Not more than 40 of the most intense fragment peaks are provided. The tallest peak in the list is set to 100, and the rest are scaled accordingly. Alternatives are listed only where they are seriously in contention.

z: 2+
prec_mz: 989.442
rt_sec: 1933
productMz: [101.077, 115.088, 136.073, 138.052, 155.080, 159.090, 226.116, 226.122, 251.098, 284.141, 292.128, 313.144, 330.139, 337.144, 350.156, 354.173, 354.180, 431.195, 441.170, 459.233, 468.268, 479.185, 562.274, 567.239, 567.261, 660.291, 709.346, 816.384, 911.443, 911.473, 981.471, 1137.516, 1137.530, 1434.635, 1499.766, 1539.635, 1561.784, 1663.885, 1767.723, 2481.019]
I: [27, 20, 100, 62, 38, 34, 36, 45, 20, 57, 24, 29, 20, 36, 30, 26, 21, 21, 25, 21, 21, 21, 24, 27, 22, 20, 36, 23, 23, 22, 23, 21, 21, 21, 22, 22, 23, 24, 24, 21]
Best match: APWIEQEGPEYWDQET - toss-up
Measured neutral mass: 1976.869 Da
Labelled peaks:
ion	m/z
b4	468.268
b8	911.443
b10	1137.516
imm(Y)	136.073
imm(W)	159.090

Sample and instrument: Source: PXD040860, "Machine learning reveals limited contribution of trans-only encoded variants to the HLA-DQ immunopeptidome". Organism of origin: Homo sapiens. Sample conditions: run type: fraction series; strain: IHW09023; material: HLA-homozygous B lymphoblastoid cells; medium: RPMI with 15% fetal bovine serum and sodium pyruvate; extract: HLA-DQ-bound peptides (SPVL3 antibody affinity eluate); fraction: RP-HPLC fraction 24. Digestion enzyme: none used. Measured on TripleTOF 5600.